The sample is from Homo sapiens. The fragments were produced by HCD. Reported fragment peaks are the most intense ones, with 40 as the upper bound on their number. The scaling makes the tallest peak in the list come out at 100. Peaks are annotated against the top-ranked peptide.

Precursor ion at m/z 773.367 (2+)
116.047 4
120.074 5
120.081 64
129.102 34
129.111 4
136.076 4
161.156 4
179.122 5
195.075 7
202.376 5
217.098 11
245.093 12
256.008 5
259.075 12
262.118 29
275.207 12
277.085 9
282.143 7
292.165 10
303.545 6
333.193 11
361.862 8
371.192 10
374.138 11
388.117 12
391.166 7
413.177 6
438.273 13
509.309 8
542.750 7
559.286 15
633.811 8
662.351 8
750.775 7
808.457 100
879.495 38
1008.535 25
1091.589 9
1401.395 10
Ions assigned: 120.081 -> immonium F, 129.102 -> y1-H2O, 136.076 -> immonium Y, 245.093 -> b2-NH3, 259.075 -> internal EM[+15.9949]-H2O, 262.118 -> b2, 275.207 -> y2, 277.085 -> internal EM[+15.9949], 292.165 -> internal YK, 371.192 -> internal APTT, 374.138 -> b3-NH3, 391.166 -> b3, 438.273 -> y3, 509.309 -> y4, 633.811 -> y11-H2O(2+), 662.351 -> internal PTTAYK, 808.457 -> y7, 879.495 -> y8, 1008.535 -> y9
Ranking:
- FNEM[+15.9949]EAPTTAYKK | 99%
Chemical formula: C68H104N16O23S | From protein: Hematopoietic lineage cell-specific protein (HCLS1, P14317) | Position in protein: 212-224 | Observed mass: 1544.719 Da